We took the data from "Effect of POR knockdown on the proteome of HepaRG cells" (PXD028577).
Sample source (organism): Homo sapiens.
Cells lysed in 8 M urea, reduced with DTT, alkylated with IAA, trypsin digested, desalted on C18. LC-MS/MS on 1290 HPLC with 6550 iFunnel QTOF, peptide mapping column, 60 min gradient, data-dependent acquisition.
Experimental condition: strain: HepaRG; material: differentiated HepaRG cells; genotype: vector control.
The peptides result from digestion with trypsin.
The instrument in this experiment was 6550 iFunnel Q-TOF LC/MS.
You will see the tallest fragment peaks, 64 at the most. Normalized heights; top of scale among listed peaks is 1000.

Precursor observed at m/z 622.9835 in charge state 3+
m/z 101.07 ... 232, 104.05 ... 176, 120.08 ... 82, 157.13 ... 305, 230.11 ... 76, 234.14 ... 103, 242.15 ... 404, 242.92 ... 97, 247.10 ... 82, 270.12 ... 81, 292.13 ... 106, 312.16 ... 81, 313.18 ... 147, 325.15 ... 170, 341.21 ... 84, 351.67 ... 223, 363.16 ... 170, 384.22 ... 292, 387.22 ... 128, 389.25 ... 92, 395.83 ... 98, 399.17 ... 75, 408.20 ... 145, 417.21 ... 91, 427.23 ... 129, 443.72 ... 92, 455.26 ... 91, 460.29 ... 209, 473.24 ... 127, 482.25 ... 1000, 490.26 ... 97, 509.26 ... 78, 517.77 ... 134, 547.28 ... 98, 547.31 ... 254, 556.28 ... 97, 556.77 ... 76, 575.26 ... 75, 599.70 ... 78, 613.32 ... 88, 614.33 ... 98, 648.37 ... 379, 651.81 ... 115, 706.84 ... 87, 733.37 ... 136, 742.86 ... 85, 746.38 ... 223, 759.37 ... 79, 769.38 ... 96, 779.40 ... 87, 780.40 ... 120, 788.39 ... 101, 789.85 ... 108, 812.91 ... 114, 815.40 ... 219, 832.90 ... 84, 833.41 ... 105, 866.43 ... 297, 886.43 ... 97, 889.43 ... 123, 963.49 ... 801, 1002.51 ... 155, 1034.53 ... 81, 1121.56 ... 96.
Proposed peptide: ALQAAYGASAPSMTSATLR [firm, 99%]
PTMs: none
Chemical formula: C79H131N23O27S
Matched intensity: 67%
Bond coverage: 12 of 18
Protein's organism: Homo sapiens
Neutral mass: 1865.929 Da
Residues whose order the peaks leave open: A1-Q3, Y6-A8, T17-R19
Assigned peaks:
101.07,imm Q
104.05,imm M
157.13,a2
230.11,internal-ASA
242.15,internal-LQ
292.13,internal-AYG
313.18,b3
363.16,internal-AAYG
384.22,b4
389.25,y3
455.26,b5
460.29,y4
473.24,y9-18(2+)
482.25,y9(2+)
509.26,y10-17(2+)
517.77,y10(2+)
547.31,y5
648.37,y6
706.84,y14(2+)
733.37,y15-18(2+)
746.38,b8
769.38,y16-17(2+)
779.40,y7
815.40,b9-18
832.90,y17-18(2+)
833.41,b9
866.43,y8
886.43,b10-18
889.43,y18-18(2+)
963.49,y9
1034.53,y10
1121.56,y11